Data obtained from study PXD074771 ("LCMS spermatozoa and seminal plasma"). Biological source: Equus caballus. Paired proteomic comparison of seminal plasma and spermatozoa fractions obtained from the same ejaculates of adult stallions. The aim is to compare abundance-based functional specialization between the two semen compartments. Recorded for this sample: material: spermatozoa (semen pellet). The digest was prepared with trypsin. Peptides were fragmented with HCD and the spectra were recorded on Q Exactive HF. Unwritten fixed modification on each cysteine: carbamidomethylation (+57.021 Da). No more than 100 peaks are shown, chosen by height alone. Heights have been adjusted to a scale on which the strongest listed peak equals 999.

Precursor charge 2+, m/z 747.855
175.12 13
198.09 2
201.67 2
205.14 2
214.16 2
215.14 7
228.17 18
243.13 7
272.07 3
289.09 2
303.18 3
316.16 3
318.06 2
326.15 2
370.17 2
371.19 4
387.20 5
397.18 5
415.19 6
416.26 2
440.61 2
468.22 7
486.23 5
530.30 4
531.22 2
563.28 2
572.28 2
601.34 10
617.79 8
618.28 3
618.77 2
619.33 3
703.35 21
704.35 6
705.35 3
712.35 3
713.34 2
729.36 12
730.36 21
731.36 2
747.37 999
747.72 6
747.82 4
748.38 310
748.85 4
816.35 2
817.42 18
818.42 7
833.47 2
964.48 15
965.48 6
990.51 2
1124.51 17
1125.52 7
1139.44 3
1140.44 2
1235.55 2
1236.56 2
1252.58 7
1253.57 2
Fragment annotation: y1 +R = 175.12; y2 +Q = 303.18; y3 +L = 416.26; y4 +N = 530.30; y5 +A = 601.34; y7 +SE = 817.42; y8 +F = 964.48; y9 +C = 1124.51; y10 +Q = 1252.58; b2 +LE = 243.13; b3 +Q = 371.19; b4 +C = 531.22; y10-NH3 = 1235.55; y10-H2O^2+ = 617.79; y10-NH3^2+ = 618.28; a2 = 215.14; int(QC) = 289.09; y7 M+1 = 818.42; y8 M+1 = 965.48; y9 M+1 = 1125.52; y10-NH3 M+1 = 1236.56
Proposed peptide: LEQCFSEANLQR, firm, 99%
Modified residues: only the fixed ones; Calculated mass: 1493.6933 Da; Bond coverage: 9 of 11; Precursor neutral mass: 1493.695 Da; Order not shown by the fragments: L1-E2, S6-E7